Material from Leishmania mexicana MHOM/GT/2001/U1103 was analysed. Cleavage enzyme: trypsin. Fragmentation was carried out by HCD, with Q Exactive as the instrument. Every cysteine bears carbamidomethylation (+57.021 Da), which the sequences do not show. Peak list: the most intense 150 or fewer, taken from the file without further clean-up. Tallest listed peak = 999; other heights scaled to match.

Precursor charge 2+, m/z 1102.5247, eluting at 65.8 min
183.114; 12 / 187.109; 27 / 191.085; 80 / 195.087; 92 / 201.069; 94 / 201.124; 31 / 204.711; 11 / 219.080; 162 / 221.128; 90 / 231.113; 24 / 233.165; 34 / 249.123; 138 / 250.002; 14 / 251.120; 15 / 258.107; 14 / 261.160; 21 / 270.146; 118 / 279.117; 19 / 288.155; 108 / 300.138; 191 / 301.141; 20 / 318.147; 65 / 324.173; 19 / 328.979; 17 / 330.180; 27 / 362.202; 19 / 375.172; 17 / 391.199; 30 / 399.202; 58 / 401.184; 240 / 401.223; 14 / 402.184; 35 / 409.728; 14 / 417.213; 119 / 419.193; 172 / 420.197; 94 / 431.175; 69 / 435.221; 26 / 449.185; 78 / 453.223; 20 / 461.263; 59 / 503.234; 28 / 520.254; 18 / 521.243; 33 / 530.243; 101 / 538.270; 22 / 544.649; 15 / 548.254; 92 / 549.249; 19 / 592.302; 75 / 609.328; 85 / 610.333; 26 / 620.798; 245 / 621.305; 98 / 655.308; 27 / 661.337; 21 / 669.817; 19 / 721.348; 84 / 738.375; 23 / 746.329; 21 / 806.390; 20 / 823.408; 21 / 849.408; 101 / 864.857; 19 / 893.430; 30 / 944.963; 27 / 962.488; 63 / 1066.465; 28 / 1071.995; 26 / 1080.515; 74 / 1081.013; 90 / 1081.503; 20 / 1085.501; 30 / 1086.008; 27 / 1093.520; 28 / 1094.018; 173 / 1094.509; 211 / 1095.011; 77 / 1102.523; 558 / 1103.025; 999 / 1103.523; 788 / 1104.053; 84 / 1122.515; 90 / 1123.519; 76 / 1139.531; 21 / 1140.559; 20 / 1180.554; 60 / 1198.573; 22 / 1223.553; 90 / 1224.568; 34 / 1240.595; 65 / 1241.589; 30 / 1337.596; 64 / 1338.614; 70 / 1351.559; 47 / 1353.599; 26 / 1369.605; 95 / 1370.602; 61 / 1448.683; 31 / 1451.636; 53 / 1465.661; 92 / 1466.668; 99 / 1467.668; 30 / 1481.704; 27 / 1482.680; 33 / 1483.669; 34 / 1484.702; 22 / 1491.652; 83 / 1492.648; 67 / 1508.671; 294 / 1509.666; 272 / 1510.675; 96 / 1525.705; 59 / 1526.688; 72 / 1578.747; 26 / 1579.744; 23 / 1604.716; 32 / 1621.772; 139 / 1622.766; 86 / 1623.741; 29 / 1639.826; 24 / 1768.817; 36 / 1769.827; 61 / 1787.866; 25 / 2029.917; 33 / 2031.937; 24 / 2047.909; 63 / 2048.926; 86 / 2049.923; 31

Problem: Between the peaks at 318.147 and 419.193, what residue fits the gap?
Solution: The peaks are 101.046 apart, matching threonine (T) with residue mass 101.048.

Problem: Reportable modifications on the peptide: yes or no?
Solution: No, nothing to report.

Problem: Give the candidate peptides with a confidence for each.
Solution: MSVTFIGNNTCIQEMFRR
How sure: secure, 99%

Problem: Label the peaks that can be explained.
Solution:
- y4, 609.328
- y5, 738.375
- y8, 1139.531
- y9, 1240.595
- y9++, 620.798
- y12, 1525.705
- y14++, 893.430
- b2, 219.080
- b3, 318.147
- b4, 419.193
- b12, 1338.614
- b13, 1466.668
- b17, 2029.917
- y3-NH3, 461.263
- y4-NH3, 592.302
- y5-NH3, 721.348
- y6-NH3, 849.408
- y7-NH3, 962.488
- y8-NH3, 1122.515
- y9-NH3, 1223.553
- y10-NH3, 1337.596
- y11-NH3, 1451.636
- y12-NH3, 1508.671
- y13-NH3, 1621.772
- y14-NH3, 1768.817
- b2-H2O, 201.069
- b3-H2O, 300.138
- b4-H2O, 401.184
- b5-H2O, 548.254
- b6-H2O, 661.337
- b13-H2O, 1448.683
- a2, 191.085
- a4, 391.199
- precursor-H2O++, 1093.520
- precursor-NH3++, 1094.018
- precursor++, 1102.523
- internal-VT-H2O, 183.114
- internal-SV, 187.109
- internal-VT, 201.124
- internal-TF-CO, 221.128
- internal-TF-H2O, 231.113
- internal-FI-CO, 233.165
- internal-TF, 249.123
- internal-MF-CO, 251.120
- internal-QE, 258.107
- internal-FI, 261.160
- internal-SVT-H2O, 270.146
- internal-MF, 279.117
- internal-SVT, 288.155
- internal-SVTF, 435.221
- b3-H2O M+1, 301.141
- b4-H2O M+1, 402.184
- b4 M+1, 420.197
- y4 M+1, 610.333
- y9++ M+1, 621.305
- precursor++ M+1, 1103.025
- precursor++ M+2, 1103.523
- y8-NH3 M+1, 1123.519
- y9 M+1, 1241.589
- b13 M+1, 1467.668
- y12-NH3 M+1, 1509.666
- y12-NH3 M+2, 1510.675
- y13-NH3 M+1, 1622.766
- y14-NH3 M+1, 1769.827